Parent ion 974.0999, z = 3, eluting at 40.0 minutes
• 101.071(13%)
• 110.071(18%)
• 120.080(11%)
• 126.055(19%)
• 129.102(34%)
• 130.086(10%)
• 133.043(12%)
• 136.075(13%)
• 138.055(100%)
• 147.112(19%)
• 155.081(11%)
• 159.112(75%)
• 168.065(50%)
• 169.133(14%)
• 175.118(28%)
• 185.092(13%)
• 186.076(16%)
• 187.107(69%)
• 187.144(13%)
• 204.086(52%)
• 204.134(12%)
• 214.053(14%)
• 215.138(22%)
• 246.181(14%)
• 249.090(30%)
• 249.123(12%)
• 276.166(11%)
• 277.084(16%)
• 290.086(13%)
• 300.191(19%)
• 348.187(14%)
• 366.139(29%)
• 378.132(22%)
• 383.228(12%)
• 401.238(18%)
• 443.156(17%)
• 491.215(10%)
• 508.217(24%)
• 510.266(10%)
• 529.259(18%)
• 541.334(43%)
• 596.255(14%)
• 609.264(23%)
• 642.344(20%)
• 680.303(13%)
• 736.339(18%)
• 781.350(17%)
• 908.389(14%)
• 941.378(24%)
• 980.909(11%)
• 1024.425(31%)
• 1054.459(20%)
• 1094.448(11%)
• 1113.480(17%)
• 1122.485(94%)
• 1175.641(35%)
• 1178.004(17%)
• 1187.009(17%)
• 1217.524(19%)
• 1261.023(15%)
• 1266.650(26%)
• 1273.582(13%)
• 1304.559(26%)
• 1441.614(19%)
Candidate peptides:
  SVLTM[Oxidation]EPVSFENEHSYLC[Carbamidomethyl]TATC[Carbamidomethyl]GSGK, probability 0.99
Modifications: oxidation on M5, carbamidomethylation on C18 and carbamidomethylation on C22; Chemical formula: C122H190N32O45S3; Monoisotopic mass: 2919.2725 Da; Precursor mass error: +1.8 ppm; Bonds covered: 19 of 25; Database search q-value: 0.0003; Precursor neutral mass: 2919.278 Da
Peak assignments: y20++ 1122.49, a2 159.11, b2 187.11, y1-H2O 129.10, y18++ 1024.43, internal-TM[Oxidation] 249.09, y12 1304.56, y9 941.38, y5 508.22, y6 609.26, internal-LT 215.14, internal-TM[Oxidation]E 378.13, y10 1054.46, y1 147.11, b3 300.19, y11 1217.52, y13 1441.61, b4 401.24, immonium H 110.07, y20-H2O++ 1113.48, y21++ 1187.01, y8 781.35, y21-H2O++ 1178.00, internal-M[Oxidation]E 277.08, y4 348.19, internal-LT-CO 187.14, immonium Y 136.08, y7 680.30, immonium C(cam) 133.04, b4-H2O 383.23, y2 204.13, y17++ 980.91, immonium F 120.08, internal-LTM[Oxidation]E 491.22, y1-NH3 130.09

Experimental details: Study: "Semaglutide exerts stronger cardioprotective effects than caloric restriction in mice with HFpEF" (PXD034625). In terms of species, the sample is from Mus musculus. Experimental condition: material: blood plasma. The protein sample was treated with trypsin for digestion. Ion dissociation was performed by HCD.